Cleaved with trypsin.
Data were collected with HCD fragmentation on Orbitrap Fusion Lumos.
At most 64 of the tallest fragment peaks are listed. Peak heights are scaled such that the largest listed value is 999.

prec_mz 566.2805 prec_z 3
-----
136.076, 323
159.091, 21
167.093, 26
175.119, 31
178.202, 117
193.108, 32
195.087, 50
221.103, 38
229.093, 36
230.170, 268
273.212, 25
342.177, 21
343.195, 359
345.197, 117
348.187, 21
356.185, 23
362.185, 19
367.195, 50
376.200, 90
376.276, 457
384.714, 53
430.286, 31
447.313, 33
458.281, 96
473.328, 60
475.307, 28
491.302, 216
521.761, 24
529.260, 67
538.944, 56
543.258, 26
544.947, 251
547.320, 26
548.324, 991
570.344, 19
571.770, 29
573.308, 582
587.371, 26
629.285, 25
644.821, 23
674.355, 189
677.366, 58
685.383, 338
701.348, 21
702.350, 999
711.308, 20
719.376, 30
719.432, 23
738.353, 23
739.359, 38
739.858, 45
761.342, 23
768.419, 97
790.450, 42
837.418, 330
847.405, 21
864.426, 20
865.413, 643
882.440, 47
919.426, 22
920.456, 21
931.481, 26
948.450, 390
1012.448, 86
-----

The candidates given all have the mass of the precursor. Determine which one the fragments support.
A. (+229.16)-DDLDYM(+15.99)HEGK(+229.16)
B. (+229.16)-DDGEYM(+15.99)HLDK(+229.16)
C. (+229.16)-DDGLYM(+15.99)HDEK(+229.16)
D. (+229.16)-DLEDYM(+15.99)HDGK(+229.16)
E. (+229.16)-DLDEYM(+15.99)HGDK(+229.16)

Final answer: E, (+229.16)-DLDEYM(+15.99)HGDK(+229.16).

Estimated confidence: 99%
Annotated peaks:
| m/z | ion |
|---|---|
| 376.276 | y1 |
| 491.302 | y2 |
| 548.324 | y3 |
| 685.383 | y4 |
| 343.195 | y4(2+) |
| 345.197 | b1 |
| 458.281 | b2 |
| 573.308 | b3 |
| 702.350 | b4 |
| 865.413 | b5 |
| 1012.448 | b6 |
| 768.419 | y5-64 |
| 931.481 | y6-64 |
| 847.405 | b5-18 |
| 948.450 | b6-64 |
| 430.286 | a2 |
| 674.355 | a4 |
| 837.418 | a5 |
| 544.947 | precursor-64(3+) |
| 167.093 | internal HG-28 |
| 195.087 | internal HG |
| 136.076 | imm. Y |
| 230.170 | cleaved tag |